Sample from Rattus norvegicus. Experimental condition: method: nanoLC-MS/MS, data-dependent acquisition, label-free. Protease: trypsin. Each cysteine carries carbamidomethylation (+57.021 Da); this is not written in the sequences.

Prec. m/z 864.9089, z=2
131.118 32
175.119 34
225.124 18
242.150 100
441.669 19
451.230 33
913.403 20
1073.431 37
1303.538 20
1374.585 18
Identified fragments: 175.119 -> y1 | 451.230 -> y3 | 913.403 -> y7 | 1073.431 -> y8 | 1303.538 -> y10 | 1374.585 -> y11 | 242.150 -> b2 | 225.124 -> b2-NH3
Peptide: LQLAMVCYSPDFER
Confidence in the match: secure
Modifications: only the fixed ones; Calculated mass: 1727.8011 Da; Precursor mass error: +1.2 ppm; Share of listed intensity explained: 85%; Bonds covered: 7 of 13; Observed mass: 1727.803 Da; Order taken from the database: L1-Q2, M5-V6, Y8-D11, F12-E13